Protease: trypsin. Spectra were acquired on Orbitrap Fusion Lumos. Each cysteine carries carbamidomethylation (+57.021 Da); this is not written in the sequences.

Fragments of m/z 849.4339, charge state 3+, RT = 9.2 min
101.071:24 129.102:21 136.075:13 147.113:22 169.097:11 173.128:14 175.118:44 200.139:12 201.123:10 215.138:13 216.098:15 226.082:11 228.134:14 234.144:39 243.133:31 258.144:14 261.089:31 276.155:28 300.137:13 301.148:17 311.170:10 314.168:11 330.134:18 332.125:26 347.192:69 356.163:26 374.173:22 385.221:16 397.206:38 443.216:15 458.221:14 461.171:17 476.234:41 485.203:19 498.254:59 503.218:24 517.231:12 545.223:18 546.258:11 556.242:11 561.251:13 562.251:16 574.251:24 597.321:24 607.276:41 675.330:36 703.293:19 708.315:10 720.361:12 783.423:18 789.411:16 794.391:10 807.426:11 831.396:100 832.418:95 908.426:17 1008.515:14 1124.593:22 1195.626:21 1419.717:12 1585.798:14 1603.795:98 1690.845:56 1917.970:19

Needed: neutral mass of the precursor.
2545.280 Da, obtained as 3 × (m/z − 1.00728).

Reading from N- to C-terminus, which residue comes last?
K (lysine).

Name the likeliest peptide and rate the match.
LSQNSVNLSPSSHANNLSVVTYSK [99%]

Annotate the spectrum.
Imm-Q = 101.071 | y1-H2O = 129.102 | Imm-Y = 136.075 | y1 = 147.113 | a2 = 173.128 | b2 = 201.123 | y2 = 234.144 | NSV internal = 301.148 | b3-H2O = 311.170 | y3 = 397.206 | y4 = 498.254 | y5 = 597.321 | y7 = 783.423 | y10 = 1124.593 | y11 = 1195.626 | y13 = 1419.717 | y15-H2O = 1585.798 | y15 = 1603.795 | y16 = 1690.845 | y18 = 1917.970

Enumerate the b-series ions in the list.
b2.

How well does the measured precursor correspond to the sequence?
The calculated m/z is 849.4330, so the error is +1.0 ppm.

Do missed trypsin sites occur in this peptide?
No.

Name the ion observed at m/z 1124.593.
The ion y10 accounts for m/z 1124.593: the last 10 residues (NNLSVVTYSK), charge 1+.